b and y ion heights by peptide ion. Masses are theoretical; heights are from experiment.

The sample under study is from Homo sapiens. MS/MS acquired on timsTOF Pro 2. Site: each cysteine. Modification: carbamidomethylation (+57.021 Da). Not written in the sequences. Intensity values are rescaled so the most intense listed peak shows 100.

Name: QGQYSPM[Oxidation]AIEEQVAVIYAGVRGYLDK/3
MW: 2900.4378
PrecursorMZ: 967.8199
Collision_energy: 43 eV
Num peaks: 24
314.146 83 b(3)
477.209 50 b(4)
564.241 25 b(5)
571.304 42 y(10)²⁺
627.846 50 y(11)²⁺
712.898 59 y(13)²⁺
762.433 45 y(14)²⁺
826.462 48 y(15)²⁺
850.478 27 y(7)
879.367 32 b(8)
890.983 33 y(16)²⁺
907.500 32 y(8)
955.505 33 y(17)²⁺
978.537 25 y(9)
1012.047 21 y(18)²⁺
1047.565 32 y(19)²⁺
1121.083 40 y(20)²⁺
1141.600 11 y(10)
1169.609 100 y(21)²⁺
1213.125 24 y(22)²⁺
1254.684 29 y(11)
1294.657 49 y(23)²⁺
1353.753 18 y(12)
1358.686 52 y(24)²⁺

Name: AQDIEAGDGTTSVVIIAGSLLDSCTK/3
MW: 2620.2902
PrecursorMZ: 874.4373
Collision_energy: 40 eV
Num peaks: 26
315.130 55 b(3)
408.191 36 y(3)
428.214 34 b(4)
495.223 36 y(4)
557.257 54 b(5)
610.250 73 y(5)
628.294 46 b(6)
639.342 16 y(12)²⁺
685.315 39 b(7)
723.334 100 y(6)
800.342 50 b(8)
832.450 71 y(16)²⁺
836.418 61 y(7)
923.450 15 y(8)
958.411 43 b(10)
980.472 74 y(9)
1033.028 39 y(21)²⁺
1051.509 80 y(10)
1146.491 21 b(12)
1164.593 42 y(11)
1211.604 45 y(24)²⁺
1245.559 26 b(13)
1277.677 21 y(12)
1344.628 23 b(14)
1376.745 36 y(13)
1457.712 46 b(15)

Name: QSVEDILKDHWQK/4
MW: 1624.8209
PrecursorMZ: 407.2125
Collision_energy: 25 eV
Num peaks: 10
275.171 20 y(2)
421.219 88 y(6)²⁺
461.251 88 y(3)
534.303 48 y(8)²⁺
591.817 89 y(9)²⁺
598.310 67 y(4)
656.338 73 y(10)²⁺
713.337 100 y(5)
954.516 59 y(7)
1165.585 36 b(10)

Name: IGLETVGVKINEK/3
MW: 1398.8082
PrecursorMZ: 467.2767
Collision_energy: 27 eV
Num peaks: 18
390.198 51 y(3)
394.237 68 y(7)²⁺
413.239 28 b(4)
443.771 58 y(8)²⁺
494.295 63 y(9)²⁺
503.282 54 y(4)
558.817 70 y(10)²⁺
613.356 44 b(6)
615.359 79 y(11)²⁺
631.377 33 y(5)
643.869 100 y(12)²⁺
670.377 32 b(7)
730.446 38 y(6)
787.467 97 y(7)
886.536 44 y(8)
897.540 17 b(9)
987.583 70 y(9)
1116.626 10 y(10)

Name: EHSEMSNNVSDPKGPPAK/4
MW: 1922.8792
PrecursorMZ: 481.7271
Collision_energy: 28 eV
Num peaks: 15
267.109 64 b(2)
315.203 48 y(3)
412.255 76 y(4)
448.745 73 y(9)²⁺
465.175 66 b(8)²⁺
469.277 41 y(5)
483.183 100 b(4)
498.280 91 y(10)²⁺
614.224 22 b(5)
694.425 67 y(7)
701.256 47 b(6)
809.452 62 y(8)
815.299 46 b(7)
896.484 54 y(9)
929.342 21 b(8)

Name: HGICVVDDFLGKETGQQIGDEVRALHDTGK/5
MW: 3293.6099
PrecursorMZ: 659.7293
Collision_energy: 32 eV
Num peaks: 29
284.139 61 b(5)²⁺
333.673 52 b(6)²⁺
391.187 77 b(7)²⁺
420.209 34 y(4)
468.202 56 b(4)
498.783 74 y(9)²⁺
522.234 44 b(9)²⁺
557.268 43 y(5)
567.271 100 b(5)
578.776 45 b(10)²⁺
649.328 90 y(12)²⁺
666.339 36 b(6)
670.352 44 y(6)
705.870 13 y(13)²⁺
741.389 41 y(7)
769.900 70 y(14)²⁺
781.366 33 b(7)
862.440 45 y(16)²⁺
878.920 34 b(16)²⁺
896.393 42 b(8)
912.964 46 y(17)²⁺
942.949 44 b(17)²⁺
977.485 59 y(18)²⁺
996.559 5 y(9)
1043.462 28 b(9)
1070.043 27 y(20)²⁺
1156.546 19 b(10)
1213.567 15 b(11)
1297.650 31 y(12)

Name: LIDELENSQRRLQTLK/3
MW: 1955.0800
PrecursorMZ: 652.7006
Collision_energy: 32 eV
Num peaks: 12
342.202 80 b(3)
565.344 49 y(9)²⁺
686.886 42 y(11)²⁺
713.372 34 b(6)
734.399 49 b(12)²⁺
798.429 50 b(13)²⁺
807.950 62 y(13)²⁺
848.952 58 b(14)²⁺
865.463 100 y(14)²⁺
905.495 43 b(15)²⁺
914.589 47 y(7)
922.005 42 y(15)²⁺

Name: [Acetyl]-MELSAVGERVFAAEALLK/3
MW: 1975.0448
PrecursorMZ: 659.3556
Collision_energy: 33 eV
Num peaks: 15
260.197 31 y(2)
303.101 40 b(2)
416.185 59 b(3)
503.217 53 b(4)
574.254 62 b(5)
644.398 38 y(6)
652.372 100 y(12)²⁺
673.323 56 b(6)
701.906 17 y(13)²⁺
715.435 22 y(7)
737.425 71 y(14)²⁺
780.941 87 y(15)²⁺
837.483 45 y(16)²⁺
862.503 41 y(8)
902.004 50 y(17)²⁺

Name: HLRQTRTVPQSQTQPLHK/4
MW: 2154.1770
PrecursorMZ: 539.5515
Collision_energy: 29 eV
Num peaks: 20
284.172 33 y(2)
362.211 53 y(6)²⁺
396.733 52 b(6)²⁺
397.256 33 y(3)
407.251 28 b(3)
426.240 100 y(7)²⁺
469.756 59 y(8)²⁺
494.309 13 y(4)
535.310 3 b(4)
609.347 94 b(10)²⁺
622.367 32 y(5)
636.358 31 b(5)
652.863 34 b(11)²⁺
716.892 25 b(12)²⁺
723.415 27 y(6)
767.416 41 b(13)²⁺
831.445 40 b(14)²⁺
851.473 44 y(7)
936.514 32 b(16)²⁺
938.505 19 y(8)

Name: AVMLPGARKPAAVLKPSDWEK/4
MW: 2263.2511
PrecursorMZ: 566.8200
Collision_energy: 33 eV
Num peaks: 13
462.235 53 y(3)
569.312 100 b(6)
577.262 17 y(4)
582.340 39 b(12)²⁺
586.819 45 y(10)²⁺
664.294 52 y(5)
761.346 97 y(6)
876.991 29 y(16)²⁺
889.441 15 y(7)
925.518 50 y(17)²⁺
982.060 47 y(18)²⁺
1002.525 38 y(8)
1101.594 6 y(9)